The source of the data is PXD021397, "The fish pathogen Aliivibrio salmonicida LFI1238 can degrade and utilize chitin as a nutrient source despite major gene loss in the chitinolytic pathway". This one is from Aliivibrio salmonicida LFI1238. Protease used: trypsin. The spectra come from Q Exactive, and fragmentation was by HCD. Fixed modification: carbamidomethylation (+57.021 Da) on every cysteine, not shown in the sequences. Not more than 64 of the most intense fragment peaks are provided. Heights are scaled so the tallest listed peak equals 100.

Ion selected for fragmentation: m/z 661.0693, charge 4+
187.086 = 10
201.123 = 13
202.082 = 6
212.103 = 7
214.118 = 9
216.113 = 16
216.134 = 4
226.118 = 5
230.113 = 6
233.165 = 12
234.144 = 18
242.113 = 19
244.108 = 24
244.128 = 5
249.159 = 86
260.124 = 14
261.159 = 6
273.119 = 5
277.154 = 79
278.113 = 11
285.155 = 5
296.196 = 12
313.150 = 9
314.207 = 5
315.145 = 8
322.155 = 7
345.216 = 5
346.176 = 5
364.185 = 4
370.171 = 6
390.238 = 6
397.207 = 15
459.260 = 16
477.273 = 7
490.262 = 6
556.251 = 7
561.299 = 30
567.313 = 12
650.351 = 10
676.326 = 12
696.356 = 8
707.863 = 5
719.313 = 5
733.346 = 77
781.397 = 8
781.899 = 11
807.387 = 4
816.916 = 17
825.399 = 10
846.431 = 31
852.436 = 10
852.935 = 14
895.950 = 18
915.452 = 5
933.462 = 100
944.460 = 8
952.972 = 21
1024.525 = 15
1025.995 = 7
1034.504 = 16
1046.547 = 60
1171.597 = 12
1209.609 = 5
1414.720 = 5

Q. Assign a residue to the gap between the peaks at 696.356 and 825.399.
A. Gap of 129.043 observed, consistent with residue mass 129.043 for glutamate (E).

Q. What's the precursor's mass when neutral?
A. Computed: 2640.248 Da. Method: (m/z − 1.00728) × 4.

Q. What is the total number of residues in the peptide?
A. Number of residues: 24.

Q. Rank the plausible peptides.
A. TGTAGWYNSAAFDKFAKEEGLYSK 0.99

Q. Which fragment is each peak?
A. 212.103 is internal GTA-H2O, 216.134 is y2-H2O, 230.113 is internal GTA, 234.144 is y2, 242.113 is b3-H2O, 260.124 is b3, 273.119 is internal NSA, 313.150 is b4-H2O, 315.145 is internal AGW, 346.176 is internal LYS-H2O, 364.185 is internal LYS, 370.171 is b5-H2O, 397.207 is y3, 556.251 is b6-H2O, 567.313 is y5, 650.351 is y11(2+), 696.356 is y6, 707.863 is y12(2+), 719.313 is b7-H2O, 781.397 is y13(2+), 781.899 is y13(2+) 13C, 807.387 is y7-H2O, 816.916 is y14(2+), 825.399 is y7, 852.436 is y15(2+), 852.935 is y15(2+) 13C, 895.950 is y16(2+), 944.460 is y17-NH3(2+), 952.972 is y17(2+), 1024.525 is y9, 1025.995 is y18-NH3(2+), 1034.504 is y18(2+), 1171.597 is y10, 1414.720 is y12
Probably co-isolated: LYISLGDATVDR/2 at m/z 661.85, with 277.154 is b2, 390.238 is b3, 477.273 is b4, 490.262 is y4, 561.299 is y5, 676.326 is y6, 733.346 is y7, 846.431 is y8, 933.462 is y9, 1046.547 is y10, 1209.609 is y11